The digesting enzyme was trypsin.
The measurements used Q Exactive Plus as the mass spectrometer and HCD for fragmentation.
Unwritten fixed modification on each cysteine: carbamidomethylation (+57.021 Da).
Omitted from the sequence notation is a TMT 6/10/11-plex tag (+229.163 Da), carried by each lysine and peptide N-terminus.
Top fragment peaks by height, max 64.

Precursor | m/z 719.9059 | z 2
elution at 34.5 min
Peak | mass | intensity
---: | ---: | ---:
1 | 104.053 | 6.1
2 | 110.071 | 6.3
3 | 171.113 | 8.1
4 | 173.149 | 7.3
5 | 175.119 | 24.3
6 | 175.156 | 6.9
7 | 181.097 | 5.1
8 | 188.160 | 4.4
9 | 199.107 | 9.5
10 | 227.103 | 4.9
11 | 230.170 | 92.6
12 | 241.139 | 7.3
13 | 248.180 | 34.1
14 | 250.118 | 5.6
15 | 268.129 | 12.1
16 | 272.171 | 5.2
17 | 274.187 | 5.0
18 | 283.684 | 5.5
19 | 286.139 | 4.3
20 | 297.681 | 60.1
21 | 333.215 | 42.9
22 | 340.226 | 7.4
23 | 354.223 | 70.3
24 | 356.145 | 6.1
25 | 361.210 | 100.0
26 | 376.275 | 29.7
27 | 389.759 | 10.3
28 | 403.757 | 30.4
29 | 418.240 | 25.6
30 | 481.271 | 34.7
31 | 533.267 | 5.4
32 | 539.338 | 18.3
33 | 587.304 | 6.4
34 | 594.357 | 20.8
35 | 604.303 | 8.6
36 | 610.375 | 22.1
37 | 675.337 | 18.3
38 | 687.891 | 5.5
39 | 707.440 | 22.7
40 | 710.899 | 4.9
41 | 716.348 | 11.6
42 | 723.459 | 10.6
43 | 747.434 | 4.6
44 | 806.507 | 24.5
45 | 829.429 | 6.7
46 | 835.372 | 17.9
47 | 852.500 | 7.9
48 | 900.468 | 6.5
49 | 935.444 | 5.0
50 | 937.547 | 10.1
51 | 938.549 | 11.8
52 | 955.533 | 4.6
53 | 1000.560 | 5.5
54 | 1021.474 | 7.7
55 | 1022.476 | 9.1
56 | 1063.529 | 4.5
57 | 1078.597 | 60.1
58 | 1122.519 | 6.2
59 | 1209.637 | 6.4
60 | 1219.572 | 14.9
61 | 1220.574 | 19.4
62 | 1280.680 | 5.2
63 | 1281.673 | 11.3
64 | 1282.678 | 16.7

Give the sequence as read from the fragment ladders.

Precursor (2+) at m/z 719.9059: neutral mass 1437.797 Da.

y series | from C-terminus | start H2O + H+ (19.018):
y1 376.275: +357.257 = K(+229.16)
y2 539.338: +163.063 = Y
y3 610.375: +71.037 = A
y4 723.459: +113.084 = L/I
y5 852.500: +129.041 = E
y7 1078.597: +226.097 = tentatively E + P, order unknown
The whole peptide (MH+) lies 360.21 above the last y ion, matching M with the terminal +229.16

b ladder from the N-terminus, baseline proton = 1.007:
b1 361.210: +360.203 = M with the terminal +229.16
b3 587.304: +226.094 = tentatively E + P, order unknown
b4 716.348: +129.044 = E
b5 829.429: +113.081 = L/I
b6 900.468: +71.039 = A
b7 1063.529: +163.061 = Y
Mass difference, last b ion to MH+ minus H2O: 357.26 = K(+229.16)

These singly charged ions give only part of the sequence: M<226.094>ELAYK. L = Leu or Ile.

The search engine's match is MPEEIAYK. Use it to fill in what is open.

PE accounts for the 226.094 gap (calc. 226.095).
Whole peptide: calculated 1437.794 Da, measured 1437.797.

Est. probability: 99%
Assigned peaks:
imm. M	104.053
tag ion	230.170
a1+	333.215
int. PEE	356.145
b1+	361.210
y1+	376.275
y5-NH3++	418.240
y2+	539.338
b3+	587.304
y3+	610.375
prec-H2O++	710.899
b4+	716.348
y4+	723.459
b5+	829.429
y5+	852.500
b6+	900.468
b7+	1063.529
y7+	1078.597